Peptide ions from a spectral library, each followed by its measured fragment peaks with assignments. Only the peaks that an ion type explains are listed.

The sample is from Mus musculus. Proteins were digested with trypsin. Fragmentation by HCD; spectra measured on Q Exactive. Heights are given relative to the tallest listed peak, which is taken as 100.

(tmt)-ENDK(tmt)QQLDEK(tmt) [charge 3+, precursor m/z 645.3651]
230.171 100 whole tag
331.219 10 a1
359.213 13 b1
376.276 45 y1
487.308 12 y2-H2O
505.319 54 y2
537.306 7 b5 2+
587.336 7 int NDK(tmt)
588.284 37 b3
601.335 16 b6 2+
620.346 32 y3
639.691 7 p-NH3 3+
657.876 6 b7 2+
673.907 21 y7 2+
715.389 18 b8 2+
733.432 7 y4
ID confidence: very high